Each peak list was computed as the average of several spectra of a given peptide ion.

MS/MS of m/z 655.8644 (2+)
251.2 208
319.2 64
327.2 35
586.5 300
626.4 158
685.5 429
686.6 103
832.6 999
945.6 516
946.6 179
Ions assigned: 586.5 = y6, 685.5 = y7 +V, 832.6 = y8 +F, 945.6 = y9 +L, 626.4 = b5, 686.6 = y7 iso1, 946.6 = y9 iso1
Hits:
1. VEHLFVVPGSAR - 90%
Modified residues: none | Calculated mass: 1309.7143 Da | Cleavages seen: 4 of 11 | Stretches of unproven order: V1-H3, V7-R12

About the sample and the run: Origin (species): Zea mays. Fragmentation | HCD. The fragment scans are low resolution (about ±0.5 m/z).